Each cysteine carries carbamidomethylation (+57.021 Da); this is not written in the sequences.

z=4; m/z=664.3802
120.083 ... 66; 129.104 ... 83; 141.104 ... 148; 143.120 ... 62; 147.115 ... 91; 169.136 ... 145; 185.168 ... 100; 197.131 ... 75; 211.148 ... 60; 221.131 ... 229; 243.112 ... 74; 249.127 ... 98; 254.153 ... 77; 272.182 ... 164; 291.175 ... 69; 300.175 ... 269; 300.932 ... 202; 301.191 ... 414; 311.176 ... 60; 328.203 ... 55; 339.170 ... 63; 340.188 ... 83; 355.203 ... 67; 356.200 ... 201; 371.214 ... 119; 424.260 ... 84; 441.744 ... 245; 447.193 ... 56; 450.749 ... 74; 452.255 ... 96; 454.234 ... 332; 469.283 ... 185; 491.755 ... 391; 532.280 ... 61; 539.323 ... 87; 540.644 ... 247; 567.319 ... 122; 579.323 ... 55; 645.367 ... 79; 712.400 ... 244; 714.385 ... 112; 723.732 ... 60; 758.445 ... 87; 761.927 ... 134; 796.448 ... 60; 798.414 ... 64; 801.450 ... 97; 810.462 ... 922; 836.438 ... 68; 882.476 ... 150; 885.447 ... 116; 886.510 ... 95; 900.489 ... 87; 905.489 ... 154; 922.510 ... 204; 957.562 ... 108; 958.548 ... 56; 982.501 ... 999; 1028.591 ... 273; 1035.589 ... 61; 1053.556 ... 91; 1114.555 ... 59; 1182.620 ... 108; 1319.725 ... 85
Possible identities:
1. IGNALPLENIPVGTVIHNIEMKPGK (90%)
Elemental formula: C119H200N32O34S
Precursor error: +11.0 ppm
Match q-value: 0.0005
Protein's organism: Carnobacterium divergens
Observed mass: 2653.492 Da
Order not shown by the fragments: I1-A4, P6-N9, G13-I16, H17-K22, P23-G24
Ion assignments: y15^2+ = 810.462, y3 = 301.191, internal-PLEN = 454.234, y15^3+ = 540.644, y13^2+ = 712.400, b9 = 922.510, b4 = 356.200, b5 = 469.283, b9-NH3 = 905.489, y14^2+ = 761.927, internal-PLENI = 567.319, y15-H2O^2+ = 801.450, b5-NH3 = 452.255, y9 = 1053.556, y1 = 147.115, internal-NIPV = 424.260, y1-H2O = 129.104, internal-PVG = 254.153, internal-GNA = 243.112, internal-PVGT = 355.203, b4-NH3 = 339.170, a2 = 143.120, b10 = 1035.589, a4 = 328.203

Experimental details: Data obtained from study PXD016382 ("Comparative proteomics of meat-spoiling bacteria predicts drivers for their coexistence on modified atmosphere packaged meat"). Sample details: material: bacterial cells; medium: meat simulation medium; time: exponential growth phase. Digest: trypsin. Spectra were acquired by HCD fragmentation; the instrument was Q Exactive HF-X.